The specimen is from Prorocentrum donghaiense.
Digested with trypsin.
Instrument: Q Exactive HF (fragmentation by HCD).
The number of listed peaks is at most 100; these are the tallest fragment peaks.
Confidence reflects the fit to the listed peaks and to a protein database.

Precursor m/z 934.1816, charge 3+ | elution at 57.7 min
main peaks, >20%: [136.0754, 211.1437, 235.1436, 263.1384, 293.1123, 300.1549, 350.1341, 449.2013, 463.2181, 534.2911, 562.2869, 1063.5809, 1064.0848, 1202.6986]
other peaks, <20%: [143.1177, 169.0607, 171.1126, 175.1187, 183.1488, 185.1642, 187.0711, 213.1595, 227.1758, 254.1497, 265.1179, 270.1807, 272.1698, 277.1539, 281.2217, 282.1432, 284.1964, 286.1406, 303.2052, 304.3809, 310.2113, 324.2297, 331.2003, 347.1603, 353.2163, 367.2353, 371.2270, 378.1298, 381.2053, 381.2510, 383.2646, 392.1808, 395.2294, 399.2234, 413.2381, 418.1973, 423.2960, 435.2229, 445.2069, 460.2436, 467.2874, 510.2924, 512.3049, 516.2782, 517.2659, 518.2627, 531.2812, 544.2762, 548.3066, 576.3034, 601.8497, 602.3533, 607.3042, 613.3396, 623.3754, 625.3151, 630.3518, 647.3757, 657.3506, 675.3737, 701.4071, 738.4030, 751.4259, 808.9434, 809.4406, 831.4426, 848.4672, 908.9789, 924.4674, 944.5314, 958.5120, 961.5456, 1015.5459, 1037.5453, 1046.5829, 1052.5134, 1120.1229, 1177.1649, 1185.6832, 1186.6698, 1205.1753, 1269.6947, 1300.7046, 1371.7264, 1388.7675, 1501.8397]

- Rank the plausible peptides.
  VYEGILPLVAEDIADQIIFATTRPR
Estimated confidence: high, 99%
Also possible: none

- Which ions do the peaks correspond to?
  175.12 [y1] | 272.17 [y2] | 701.41 [y6] | 848.47 [y7] | 961.55 [y8] | 1202.70 [y10] | 601.85 [y10^2] | 1388.77 [y12] | 1501.84 [y13] | 751.43 [y13^2] | 808.94 [y14^2] | 908.98 [y16^2] | 958.51 [y17^2] | 1063.58 [y19^2] | 1120.12 [y20^2] | 1205.18 [y22^2] | 1269.69 [y23^2] | 263.14 [b2] | 392.18 [b3] | 449.20 [b4] | 562.29 [b5] | 675.37 [b6] | 613.34 [y5-NH3] | 831.44 [y7-NH3] | 944.53 [y8-NH3] | 1300.70 [y11-NH3] | 1371.73 [y12-NH3] | 544.28 [b5-H2O] | 235.14 [a2] | 534.29 [a5] | 647.38 [a6] | 143.12 [internal GI-CO] | 169.06 [internal EG-H2O] | 171.11 [internal GI] | 183.15 [internal LP-CO] | 185.16 [internal LV-CO] | 187.07 [internal EG] | 211.14 [internal LP] | 213.16 [internal LV] | 227.18 [internal IL] | 265.12 [internal YE-CO] | 282.14 [internal EGI-H2O] | 284.20 [internal GIL] | 293.11 [internal YE] | 300.15 [internal EGI] | 310.21 [internal PLV] | 324.23 [internal ILP] | 350.13 [internal YEG] | 381.25 [internal GILP] | 413.24 [internal EGIL] | 423.30 [internal LPLV] | 463.22 [internal YEGI] | 510.29 [internal PLVAE] | 625.32 [internal PLVAED] | 136.08 [Imm-Y] | 602.35 [y10^2 M+1] | 809.44 [y14^2 M+1] | 1064.08 [y19^2 M+1]

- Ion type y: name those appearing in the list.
  y1, y2, y6, y7, y8, y10, y12, y13, y14, y16, y17, y19, y20, y22 and y23.

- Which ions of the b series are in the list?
  b2, b3, b4, b5 and b6.

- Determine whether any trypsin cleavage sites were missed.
  None present.

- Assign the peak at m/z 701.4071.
  What appears at m/z 701.4071 is y6, namely the last 6 residues (ATTRPR), charge 1+.